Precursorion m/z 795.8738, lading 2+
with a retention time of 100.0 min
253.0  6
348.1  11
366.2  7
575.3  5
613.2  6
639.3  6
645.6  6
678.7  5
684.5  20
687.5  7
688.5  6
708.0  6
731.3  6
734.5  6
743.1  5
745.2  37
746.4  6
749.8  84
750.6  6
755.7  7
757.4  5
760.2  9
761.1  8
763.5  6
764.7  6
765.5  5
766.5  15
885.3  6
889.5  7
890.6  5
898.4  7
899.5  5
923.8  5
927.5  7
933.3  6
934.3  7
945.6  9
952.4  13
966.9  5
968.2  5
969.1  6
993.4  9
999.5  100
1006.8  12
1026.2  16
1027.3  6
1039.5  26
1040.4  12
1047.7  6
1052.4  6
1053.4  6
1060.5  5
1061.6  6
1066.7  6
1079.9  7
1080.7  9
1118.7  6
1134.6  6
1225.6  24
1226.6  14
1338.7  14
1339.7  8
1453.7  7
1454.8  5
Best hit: HDIWSWSFENAAK
Assignment confidence: 99%
Could also be: none
Calculated mass: 1589.7263 Da
Explained intensity: 23%
Bond coverage: 6 of 12
Precursor neutral mass: 1589.733 Da
Residues the ladder does not order: S7-K13
Peak labels:
y7: 766.5
y8: 952.4
y9: 1039.5
y10: 1225.6
y11: 1338.7
y12: 1453.7
b2: 253.0
b3: 366.2
b5: 639.3
b3-H2O: 348.1
y9 isotope: 1040.4
y10 isotope: 1226.6
y11 isotope: 1339.7
y12 isotope: 1454.8

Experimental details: Species of origin: Arabidopsis thaliana. Proteolysis was carried out with trypsin. The spectra come from LTQ Orbitrap Velos, and fragmentation was by CID. Expect fragment mass errors of up to 0.5 m/z.